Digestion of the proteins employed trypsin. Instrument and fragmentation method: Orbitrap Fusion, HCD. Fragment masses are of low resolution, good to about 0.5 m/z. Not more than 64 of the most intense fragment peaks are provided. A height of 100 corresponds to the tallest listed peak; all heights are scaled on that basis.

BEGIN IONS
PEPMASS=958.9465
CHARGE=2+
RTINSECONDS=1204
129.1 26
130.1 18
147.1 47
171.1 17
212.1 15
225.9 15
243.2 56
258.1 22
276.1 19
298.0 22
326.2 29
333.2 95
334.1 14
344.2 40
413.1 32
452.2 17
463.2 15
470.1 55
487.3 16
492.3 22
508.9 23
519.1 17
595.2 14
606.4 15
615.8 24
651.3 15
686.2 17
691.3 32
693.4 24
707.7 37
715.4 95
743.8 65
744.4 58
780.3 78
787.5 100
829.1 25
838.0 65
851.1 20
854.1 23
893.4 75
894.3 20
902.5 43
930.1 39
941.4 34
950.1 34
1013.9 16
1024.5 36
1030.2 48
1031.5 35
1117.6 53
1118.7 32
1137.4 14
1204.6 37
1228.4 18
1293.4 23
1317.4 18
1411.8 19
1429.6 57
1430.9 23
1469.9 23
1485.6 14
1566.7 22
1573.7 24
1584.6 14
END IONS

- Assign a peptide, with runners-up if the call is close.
  [Acetyl]-AETSGPQSSHISSSSVGEK, probability 0.99

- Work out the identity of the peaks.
  129.1,y1-H2O
147.1,y1
243.2,b2
258.1,y2-H2O
276.1,y2
326.2,b3-H2O
333.2,y3
344.2,b3
413.1,b4-H2O
470.1,b5-H2O
519.1,y5
606.4,y6
693.4,y7
715.4,y14^2
743.8,y15^2 or b15^2
780.3,y8
787.5,y16^2
829.1,y17-H2O^2
838.0,y17^2
893.4,y9
894.3,y9 iso1
902.5,y18^2
950.1,prec-H2O^2
1024.5,b10
1030.2,y10
1117.6,y11
1118.7,y11 iso1
1137.4,b11
1204.6,y12
1429.6,y14
1485.6,b15
1566.7,b16-H2O
1573.7,y16
1584.6,b16